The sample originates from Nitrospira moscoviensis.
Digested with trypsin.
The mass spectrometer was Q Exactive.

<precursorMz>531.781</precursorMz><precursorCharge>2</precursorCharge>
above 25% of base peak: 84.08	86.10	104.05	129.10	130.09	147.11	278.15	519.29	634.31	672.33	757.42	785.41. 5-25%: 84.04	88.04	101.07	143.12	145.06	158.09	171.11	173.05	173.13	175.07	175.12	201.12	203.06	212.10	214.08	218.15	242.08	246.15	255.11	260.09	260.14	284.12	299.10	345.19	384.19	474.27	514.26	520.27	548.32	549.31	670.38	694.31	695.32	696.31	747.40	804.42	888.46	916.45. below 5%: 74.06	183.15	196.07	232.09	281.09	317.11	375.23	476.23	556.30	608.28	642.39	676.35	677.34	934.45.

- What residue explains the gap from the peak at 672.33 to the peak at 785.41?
  Gap 113.08: leucine or isoleucine (L/I), residue mass 113.08.

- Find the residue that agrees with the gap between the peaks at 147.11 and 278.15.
  Taking the difference yields 131.04, in agreement with methionine (M), residue mass 131.04.

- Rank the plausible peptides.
  DRLETGIMK
Estimated confidence: high, 99%

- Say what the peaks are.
  147.11 is y1, 278.15 is y2, 549.31 is y5, 474.27 is y8++, 514.26 is b4, 672.33 is b6, 785.41 is b7, 916.45 is b8, 129.10 is y1-H2O, 130.09 is y1-NH3, 260.14 is y2-H2O, 255.11 is b2-NH3, 88.04 is a1, 757.42 is a7, 888.46 is a8, 143.12 is int GI-CO, 171.11 is int GI, 74.06 is imm(T), 84.04 is imm(E-H2O), 84.08 is imm(K-NH3), 86.10 is imm(L/I), 104.05 is imm(M)